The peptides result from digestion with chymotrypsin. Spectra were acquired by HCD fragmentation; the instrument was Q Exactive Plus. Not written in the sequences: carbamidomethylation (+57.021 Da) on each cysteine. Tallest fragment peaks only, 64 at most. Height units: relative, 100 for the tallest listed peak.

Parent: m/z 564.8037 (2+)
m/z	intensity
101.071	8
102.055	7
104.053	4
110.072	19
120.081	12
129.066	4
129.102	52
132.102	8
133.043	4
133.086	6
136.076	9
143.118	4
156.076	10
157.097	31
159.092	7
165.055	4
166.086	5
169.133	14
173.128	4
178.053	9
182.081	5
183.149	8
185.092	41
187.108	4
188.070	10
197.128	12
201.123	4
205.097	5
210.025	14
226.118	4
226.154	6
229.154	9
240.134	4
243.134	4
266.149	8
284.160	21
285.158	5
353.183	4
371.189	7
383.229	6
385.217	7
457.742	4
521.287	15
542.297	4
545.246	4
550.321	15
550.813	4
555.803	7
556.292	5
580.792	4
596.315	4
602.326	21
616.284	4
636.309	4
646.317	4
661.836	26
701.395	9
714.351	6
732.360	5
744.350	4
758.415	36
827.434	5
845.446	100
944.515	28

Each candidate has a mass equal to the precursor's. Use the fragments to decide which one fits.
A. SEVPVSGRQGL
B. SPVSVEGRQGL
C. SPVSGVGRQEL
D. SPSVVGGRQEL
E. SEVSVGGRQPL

Answer: C, SPVSGVGRQEL.

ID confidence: 99%
Peak assignments:
- y1 +L, 132.102
- y5, 602.326
- y6 +V, 701.395
- y7 +G, 758.415
- y8 +S, 845.446
- y9 +V, 944.515
- y10(2+) +P, 521.287
- b2 +SP, 185.092
- b3 +V, 284.160
- b4 +S, 371.189
- y2-18, 243.134
- y8-18, 827.434
- b3-18, 266.149
- b4-18, 353.183
- a2, 157.097
- p-18(2+), 555.803
- p-17(2+), 556.292
- internal-PV-28, 169.133
- internal-VS, 187.108
- internal-PV, 197.128
- immonium Q, 101.071
- immonium E, 102.055